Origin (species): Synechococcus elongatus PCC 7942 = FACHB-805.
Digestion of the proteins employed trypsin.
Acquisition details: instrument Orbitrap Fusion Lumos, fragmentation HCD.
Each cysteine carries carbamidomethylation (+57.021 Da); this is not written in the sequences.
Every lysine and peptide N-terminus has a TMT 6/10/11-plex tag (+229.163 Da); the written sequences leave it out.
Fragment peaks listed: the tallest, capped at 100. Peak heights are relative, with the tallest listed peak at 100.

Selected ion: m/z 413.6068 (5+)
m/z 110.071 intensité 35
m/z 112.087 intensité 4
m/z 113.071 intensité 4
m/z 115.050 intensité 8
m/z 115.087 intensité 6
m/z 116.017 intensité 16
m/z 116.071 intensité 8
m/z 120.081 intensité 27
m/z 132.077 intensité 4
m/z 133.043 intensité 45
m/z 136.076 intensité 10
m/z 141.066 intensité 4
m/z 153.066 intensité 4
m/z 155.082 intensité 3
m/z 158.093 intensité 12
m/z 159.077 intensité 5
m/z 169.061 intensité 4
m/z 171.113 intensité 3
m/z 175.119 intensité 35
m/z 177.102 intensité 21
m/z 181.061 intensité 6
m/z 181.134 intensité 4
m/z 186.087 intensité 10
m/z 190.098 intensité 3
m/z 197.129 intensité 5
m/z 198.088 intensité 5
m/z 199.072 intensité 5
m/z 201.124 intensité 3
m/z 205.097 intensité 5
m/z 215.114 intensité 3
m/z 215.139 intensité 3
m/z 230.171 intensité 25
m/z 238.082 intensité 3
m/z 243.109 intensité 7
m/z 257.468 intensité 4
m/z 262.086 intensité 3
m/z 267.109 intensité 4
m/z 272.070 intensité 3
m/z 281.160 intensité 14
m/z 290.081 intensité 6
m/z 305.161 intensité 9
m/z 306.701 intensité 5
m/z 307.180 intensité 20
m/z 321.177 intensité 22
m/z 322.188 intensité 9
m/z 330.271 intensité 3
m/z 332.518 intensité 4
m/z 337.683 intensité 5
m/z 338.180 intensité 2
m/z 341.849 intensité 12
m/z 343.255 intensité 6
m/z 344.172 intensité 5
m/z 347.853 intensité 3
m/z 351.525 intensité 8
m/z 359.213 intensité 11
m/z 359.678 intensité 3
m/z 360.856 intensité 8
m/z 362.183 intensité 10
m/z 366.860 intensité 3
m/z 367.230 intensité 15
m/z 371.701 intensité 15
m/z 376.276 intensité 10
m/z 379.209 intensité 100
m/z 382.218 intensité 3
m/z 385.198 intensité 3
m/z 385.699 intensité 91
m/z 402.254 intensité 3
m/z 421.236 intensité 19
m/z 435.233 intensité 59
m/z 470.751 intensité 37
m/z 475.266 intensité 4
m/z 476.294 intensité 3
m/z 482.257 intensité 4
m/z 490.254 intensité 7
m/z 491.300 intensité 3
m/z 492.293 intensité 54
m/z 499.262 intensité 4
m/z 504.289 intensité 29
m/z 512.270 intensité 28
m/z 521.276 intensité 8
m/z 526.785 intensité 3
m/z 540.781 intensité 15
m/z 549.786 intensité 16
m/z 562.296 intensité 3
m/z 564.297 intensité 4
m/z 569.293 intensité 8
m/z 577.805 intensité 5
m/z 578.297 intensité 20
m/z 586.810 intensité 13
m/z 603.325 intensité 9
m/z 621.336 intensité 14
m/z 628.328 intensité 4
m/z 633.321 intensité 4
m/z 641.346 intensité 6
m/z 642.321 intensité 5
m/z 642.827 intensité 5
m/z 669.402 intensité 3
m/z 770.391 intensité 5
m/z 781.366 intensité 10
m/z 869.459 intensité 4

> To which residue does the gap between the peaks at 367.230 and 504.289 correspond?
The peaks are 137.059 apart, matching histidine (H) with residue mass 137.059.

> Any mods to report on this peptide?
Nope.

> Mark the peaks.
ion	m/z
y1+ +R	175.12
y2+ +F	322.19
y3+ +G	379.21
y4+ +L	492.29
y5+ +E	621.34
y6+ +C	781.37
b1+ +H	367.23
b2+ +H	504.29
b3+ +H	641.35
b3++	321.18
b4+ +E	770.39
b4++	385.70
b4+++	257.47
b5+ +V	869.46
b5++	435.23
b6++ +A	470.75
b7++ +T	521.28
b7+++	347.85
b8++ +G	549.79
b8+++	366.86
b9++ +G	578.30
b10++ +Q	642.32
y1-NH3+	158.09
y2-NH3+	305.16
y3-NH3+	362.18
y4-NH3+	475.27
y5-H2O+	603.33
b7-H2O++	512.27
b8-H2O++	540.78
b9-H2O++	569.29
b10-H2O++	633.32
a2+	476.29
int(GG)	115.05
int(TG-H2O)	141.07
int(TG)	159.08
int(VA)	171.11
int(GF-CO)	177.10
int(GQ)	186.09
int(GF)	205.10
int(GGQ)	243.11
int(CE-CO)	262.09
int(HE)	267.11
int(CE-H2O)	272.07
int(CE)	290.08
imm H	110.07
imm R-NH3	112.09
imm F	120.08
imm C(cam)	133.04
cleaved tag	230.17
b10++ M+1	642.83

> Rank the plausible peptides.
1. HHHEVATGGQCELGFR (99%)

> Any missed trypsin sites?
No site was missed.